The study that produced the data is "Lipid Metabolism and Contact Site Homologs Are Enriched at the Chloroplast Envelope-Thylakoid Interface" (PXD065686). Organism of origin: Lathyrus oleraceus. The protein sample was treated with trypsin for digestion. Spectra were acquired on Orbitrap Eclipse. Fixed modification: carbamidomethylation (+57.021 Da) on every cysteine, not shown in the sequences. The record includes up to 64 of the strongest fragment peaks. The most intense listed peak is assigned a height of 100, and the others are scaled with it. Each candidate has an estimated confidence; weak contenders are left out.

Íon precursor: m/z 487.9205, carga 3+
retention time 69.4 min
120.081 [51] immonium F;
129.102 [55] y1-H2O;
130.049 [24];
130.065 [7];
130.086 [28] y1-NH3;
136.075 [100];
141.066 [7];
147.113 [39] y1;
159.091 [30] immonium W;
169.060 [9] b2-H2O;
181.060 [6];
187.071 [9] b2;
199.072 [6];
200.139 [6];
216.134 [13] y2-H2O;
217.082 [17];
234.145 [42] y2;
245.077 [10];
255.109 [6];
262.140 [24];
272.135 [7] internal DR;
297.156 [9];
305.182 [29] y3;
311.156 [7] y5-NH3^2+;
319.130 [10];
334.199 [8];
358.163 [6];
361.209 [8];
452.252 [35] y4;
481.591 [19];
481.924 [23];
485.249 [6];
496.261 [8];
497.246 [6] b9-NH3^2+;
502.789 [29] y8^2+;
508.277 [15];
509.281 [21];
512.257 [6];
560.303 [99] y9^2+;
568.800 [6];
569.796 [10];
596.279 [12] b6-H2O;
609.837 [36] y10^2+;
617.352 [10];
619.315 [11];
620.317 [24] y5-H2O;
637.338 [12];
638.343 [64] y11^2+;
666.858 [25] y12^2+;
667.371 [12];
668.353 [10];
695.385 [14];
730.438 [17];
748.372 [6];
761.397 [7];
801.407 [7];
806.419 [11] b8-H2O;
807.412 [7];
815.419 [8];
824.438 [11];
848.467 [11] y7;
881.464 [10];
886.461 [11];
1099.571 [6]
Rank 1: Q(+0.98)GGVDRPLWFASK (almost certain, 99%)
Mods: deamidation on Q1 | Formula: C67H100N18O19 | Error: -1.1 ppm | Share of listed intensity explained: 56% | Residues whose order the peaks leave open: P7-W9